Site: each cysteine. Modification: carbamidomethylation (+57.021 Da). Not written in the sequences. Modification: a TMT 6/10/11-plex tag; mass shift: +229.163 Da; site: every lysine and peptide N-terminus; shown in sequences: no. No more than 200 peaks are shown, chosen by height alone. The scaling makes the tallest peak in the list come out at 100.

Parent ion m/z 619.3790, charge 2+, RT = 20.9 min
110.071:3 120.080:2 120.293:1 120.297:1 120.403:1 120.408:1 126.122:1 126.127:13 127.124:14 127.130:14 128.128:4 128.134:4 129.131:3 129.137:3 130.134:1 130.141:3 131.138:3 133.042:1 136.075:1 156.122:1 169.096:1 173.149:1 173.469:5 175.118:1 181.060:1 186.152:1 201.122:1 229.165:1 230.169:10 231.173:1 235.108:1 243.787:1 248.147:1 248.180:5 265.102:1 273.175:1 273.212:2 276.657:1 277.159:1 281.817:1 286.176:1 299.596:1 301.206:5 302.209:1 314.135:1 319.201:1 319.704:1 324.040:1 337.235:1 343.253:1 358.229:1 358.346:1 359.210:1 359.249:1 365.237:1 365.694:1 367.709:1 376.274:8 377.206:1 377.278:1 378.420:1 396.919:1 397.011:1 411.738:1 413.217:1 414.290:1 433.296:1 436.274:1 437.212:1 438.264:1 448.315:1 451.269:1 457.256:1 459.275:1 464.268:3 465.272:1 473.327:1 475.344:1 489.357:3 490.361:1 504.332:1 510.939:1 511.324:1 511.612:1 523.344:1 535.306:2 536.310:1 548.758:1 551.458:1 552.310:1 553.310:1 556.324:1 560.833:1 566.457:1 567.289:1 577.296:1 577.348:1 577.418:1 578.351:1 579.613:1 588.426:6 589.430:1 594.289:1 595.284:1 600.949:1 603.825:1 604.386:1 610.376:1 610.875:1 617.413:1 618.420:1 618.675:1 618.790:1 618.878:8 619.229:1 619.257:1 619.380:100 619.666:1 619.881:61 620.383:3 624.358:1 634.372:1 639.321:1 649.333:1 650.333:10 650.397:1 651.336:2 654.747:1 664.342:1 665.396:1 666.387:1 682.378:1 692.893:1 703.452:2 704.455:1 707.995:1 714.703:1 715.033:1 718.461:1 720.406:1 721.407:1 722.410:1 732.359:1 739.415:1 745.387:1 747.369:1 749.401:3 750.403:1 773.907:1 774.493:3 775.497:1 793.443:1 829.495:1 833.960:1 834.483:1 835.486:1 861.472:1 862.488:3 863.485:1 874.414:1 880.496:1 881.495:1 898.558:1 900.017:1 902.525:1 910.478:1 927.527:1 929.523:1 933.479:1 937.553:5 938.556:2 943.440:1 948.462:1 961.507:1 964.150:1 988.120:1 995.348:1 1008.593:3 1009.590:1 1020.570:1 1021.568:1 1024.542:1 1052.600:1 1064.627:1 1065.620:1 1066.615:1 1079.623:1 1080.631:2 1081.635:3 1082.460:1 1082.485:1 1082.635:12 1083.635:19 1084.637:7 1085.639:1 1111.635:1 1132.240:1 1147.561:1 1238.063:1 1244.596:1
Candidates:
  AYADVLK, near certain
Monoisotopic mass: 1236.7484 Da
Error: -4.0 ppm
Matched intensity: 71%
Cleavages seen: 6 of 6
Source protein: Uncharacterized protein (CTHT_0032160, G0S4Z0)
Protein positions: 155-161
Measured neutral mass: 1236.743 Da
Residues whose order the peaks leave open: none
Explained peaks:
| m/z | ion |
|---|---|
| 126.122 | reporter |
| 126.127 | reporter |
| 127.124 | reporter |
| 127.130 | reporter |
| 128.128 | reporter |
| 128.134 | reporter |
| 129.131 | reporter |
| 129.137 | reporter |
| 130.134 | reporter |
| 130.141 | reporter |
| 131.138 | reporter |
| 136.075 | immonium Y |
| 230.169 | cleaved tag |
| 231.173 | cleaved tag 13C |
| 273.212 | a1+ |
| 301.206 | b1+ |
| 302.209 | b1+ 13C |
| 359.249 | y1-NH3+ |
| 376.274 | y1+ |
| 377.278 | y1+ 13C |
| 436.274 | a2+ |
| 464.268 | b2+ |
| 465.272 | b2+ 13C |
| 489.357 | y2+ |
| 490.361 | y2+ 13C |
| 535.306 | b3+ |
| 536.310 | b3+ 13C |
| 588.426 | y3+ |
| 589.430 | y3+ 13C |
| 610.376 | p-H2O++ |
| 610.875 | p-H2O++ 13C |
| 619.380 | p++ |
| 619.881 | p++ 13C |
| 620.383 | p++ 13C2 |
| 650.333 | b4+ |
| 651.336 | b4+ 13C |
| 703.452 | y4+ |
| 704.455 | y4+ 13C |
| 721.407 | a5+ |
| 722.410 | a5+ 13C |
| 749.401 | b5+ |
| 750.403 | b5+ 13C |
| 774.493 | y5+ |
| 775.497 | y5+ 13C |
| 834.483 | a6+ |
| 835.486 | a6+ 13C |
| 862.488 | b6+ |
| 863.485 | b6+ 13C |
| 937.553 | y6+ |
| 938.556 | y6+ 13C |

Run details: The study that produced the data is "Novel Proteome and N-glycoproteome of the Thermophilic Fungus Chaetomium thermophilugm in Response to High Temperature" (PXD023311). Sample organism: Thermochaetoides thermophila. Conditions of this sample: strain: CGMCC 3.17990; material: mycelium; medium: CCM medium; time: 3 days growth; temperature: 30, 50 and 55 °C mixed in one TMT set; fraction: 6. Digestion protease: trypsin. MS/MS on Q Exactive Plus, fragmentation by HCD.